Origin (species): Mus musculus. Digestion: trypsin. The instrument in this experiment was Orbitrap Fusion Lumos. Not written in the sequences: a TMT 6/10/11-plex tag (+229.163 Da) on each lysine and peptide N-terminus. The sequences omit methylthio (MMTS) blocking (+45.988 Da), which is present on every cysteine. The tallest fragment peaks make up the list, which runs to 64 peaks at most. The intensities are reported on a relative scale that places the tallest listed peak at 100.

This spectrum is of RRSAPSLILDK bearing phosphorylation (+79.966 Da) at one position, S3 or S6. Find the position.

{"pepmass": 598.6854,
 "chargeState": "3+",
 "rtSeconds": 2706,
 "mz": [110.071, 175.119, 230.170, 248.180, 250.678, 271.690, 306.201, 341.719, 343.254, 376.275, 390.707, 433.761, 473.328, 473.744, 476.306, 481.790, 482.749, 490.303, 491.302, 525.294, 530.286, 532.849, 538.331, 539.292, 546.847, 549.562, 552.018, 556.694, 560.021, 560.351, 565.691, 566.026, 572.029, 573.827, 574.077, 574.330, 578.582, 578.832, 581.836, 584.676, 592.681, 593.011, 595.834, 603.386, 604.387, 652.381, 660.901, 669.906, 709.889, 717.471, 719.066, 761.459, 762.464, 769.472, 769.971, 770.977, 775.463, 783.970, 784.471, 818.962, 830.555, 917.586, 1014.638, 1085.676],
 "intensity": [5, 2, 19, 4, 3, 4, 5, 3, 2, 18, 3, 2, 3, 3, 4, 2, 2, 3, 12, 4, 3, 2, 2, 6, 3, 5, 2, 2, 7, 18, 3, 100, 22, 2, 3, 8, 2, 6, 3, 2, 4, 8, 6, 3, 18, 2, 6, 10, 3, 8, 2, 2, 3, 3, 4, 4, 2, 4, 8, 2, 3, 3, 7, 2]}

The site is S3, that is, RRS[+79.9663]APSLILDK. The ion evidence from b4++ at 390.707, y6 at 917.586 and y7 at 1014.638 matches a modified S3 and not a modification on S6.

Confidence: 0.99
Peak assignments: 230.170 is cleaved tag, 271.690 is b2++, 306.201 is b3-H3PO4++, 341.719 is b4-H3PO4++, 376.275 is y1, 390.707 is b4++, 433.761 is b6-H3PO4++, 473.744 is b6-H2O++, 482.749 is b6++, 490.303 is b7-H3PO4++, 491.302 is y2, 530.286 is b7-H2O++, 539.292 is b7++, 546.847 is b8-H3PO4++, 566.026 is parent-H3PO4+++, 592.681 is parent-H2O+++, 593.011 is parent-NH3+++, 595.834 is b8++, 603.386 is b9-H3PO4++, 604.387 is y3, 652.381 is b9++, 660.901 is b10-H3PO4++, 709.889 is b10++, 717.471 is y4, 830.555 is y5, 917.586 is y6, 1014.638 is y7, 1085.676 is y8